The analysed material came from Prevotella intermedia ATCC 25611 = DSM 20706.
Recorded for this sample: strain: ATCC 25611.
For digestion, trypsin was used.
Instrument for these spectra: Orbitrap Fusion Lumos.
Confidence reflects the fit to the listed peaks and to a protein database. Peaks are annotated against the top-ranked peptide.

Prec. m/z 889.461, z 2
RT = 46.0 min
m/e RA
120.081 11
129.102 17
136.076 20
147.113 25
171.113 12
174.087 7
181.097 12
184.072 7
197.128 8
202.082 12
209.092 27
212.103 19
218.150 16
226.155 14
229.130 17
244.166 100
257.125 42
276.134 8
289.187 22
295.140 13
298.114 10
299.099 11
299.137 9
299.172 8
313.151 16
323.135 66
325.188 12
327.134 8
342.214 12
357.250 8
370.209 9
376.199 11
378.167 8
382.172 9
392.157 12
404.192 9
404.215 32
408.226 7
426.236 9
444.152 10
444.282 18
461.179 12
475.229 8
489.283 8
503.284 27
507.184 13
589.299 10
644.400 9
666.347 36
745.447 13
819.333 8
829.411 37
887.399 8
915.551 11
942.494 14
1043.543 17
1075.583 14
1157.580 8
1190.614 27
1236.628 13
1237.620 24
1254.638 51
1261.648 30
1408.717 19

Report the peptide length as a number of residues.
Its length is 18 residues.

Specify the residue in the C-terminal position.
Lysine (K)

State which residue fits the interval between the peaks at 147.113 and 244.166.
It works out to 97.053, which fits proline (P) (residue mass 97.053).

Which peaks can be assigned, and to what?
120.081: immonium F; 129.102: y(1)-H2O; 147.113: y(1); 171.113: b(2); 226.155: y(2)-H2O; 244.166: y(2); 257.125: int. GAGA; 276.134: int. GAF; 299.172: b(4); 342.214: a(5); 357.250: y(3); 370.209: b(5); 444.282: y(4); 644.400: y(6); 745.447: y(7); 915.551: y(9); 1075.583: y(10); 1190.614: y(11); 1261.648: y(12); 1408.717: y(13)

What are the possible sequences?
IGAGAFADC[Carbamidomethyl]GLTSISIPK
Probability correct: 0.99

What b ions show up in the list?
b2, b4 and b5.

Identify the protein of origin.
Cell surface protein (CUC04_06505, A0A2G9II70), residues 556 to 573 (not unique: other genes encoding it, 3).

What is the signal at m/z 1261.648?
m/z 1261.648 is identified as y(12), representing the last 12 residues (ADCGLTSISIPK), charge 1+.